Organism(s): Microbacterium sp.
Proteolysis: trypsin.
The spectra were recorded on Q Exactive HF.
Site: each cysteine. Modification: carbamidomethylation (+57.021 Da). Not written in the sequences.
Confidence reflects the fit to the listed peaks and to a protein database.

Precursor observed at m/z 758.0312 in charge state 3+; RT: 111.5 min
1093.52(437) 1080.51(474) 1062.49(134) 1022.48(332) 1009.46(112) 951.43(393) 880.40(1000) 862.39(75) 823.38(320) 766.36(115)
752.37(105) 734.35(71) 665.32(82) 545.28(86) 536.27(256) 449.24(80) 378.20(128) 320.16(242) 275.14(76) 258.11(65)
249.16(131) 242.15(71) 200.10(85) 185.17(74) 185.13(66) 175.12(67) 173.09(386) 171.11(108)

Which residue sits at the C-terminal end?
K, lysine.

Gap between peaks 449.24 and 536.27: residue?
The gap equals 87.03 and corresponds to serine (S), which has a residue mass of 87.03.

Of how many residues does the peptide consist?
Its length is 24 residues.

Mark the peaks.
378.20 = y4, 449.24 = y5 +A, 536.27 = y6 +S, 665.32 = y7 +E, 766.36 = y8 +T, 823.38 = y9 +G, 880.40 = y10 +G, 951.43 = y11 +A, 1022.48 = y12 +A, 1093.52 = y13 +A, 173.09 = b2 +TA, 320.16 = b3 +F, 752.37 = b7, 1009.46 = b9 +EQ, 1080.51 = b10 +A, 862.39 = y10-H2O, 734.35 = b7-H2O, 1062.49 = b10-H2O, 171.11 = int. AV, 200.10 = int. QA, 242.15 = int. AVA, 258.11 = int. EQ

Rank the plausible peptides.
{"TAFFDAVEQAVAAAGGTESASGSK": "very high, 99%"}

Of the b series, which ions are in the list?
b2, b3, b7, b9 and b10.

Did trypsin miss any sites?
No.